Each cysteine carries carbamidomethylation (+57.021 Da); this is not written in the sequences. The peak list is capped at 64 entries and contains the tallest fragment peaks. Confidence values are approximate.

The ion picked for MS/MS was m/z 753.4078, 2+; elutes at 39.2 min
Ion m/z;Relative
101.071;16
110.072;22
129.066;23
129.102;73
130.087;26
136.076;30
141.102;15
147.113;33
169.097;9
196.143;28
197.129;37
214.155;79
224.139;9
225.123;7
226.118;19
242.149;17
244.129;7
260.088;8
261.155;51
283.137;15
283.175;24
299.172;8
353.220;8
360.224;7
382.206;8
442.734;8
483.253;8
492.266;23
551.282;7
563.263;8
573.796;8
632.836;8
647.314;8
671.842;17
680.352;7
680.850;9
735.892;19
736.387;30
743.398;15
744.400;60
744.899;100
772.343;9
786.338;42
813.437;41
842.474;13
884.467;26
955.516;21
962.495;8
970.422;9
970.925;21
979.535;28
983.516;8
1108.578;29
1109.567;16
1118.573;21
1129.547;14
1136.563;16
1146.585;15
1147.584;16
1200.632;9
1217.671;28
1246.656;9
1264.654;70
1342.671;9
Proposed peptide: unidentified

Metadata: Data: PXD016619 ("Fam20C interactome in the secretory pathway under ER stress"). The sample was prepared from Homo sapiens. Sample conditions: strain: HepG2; material: cells; genotype: FLAG-tagged Fam20C overexpression; extract: anti-FLAG immunoprecipitation, in-gel digest. The protease here was trypsin. Instrument: Q Exactive (fragmentation by HCD).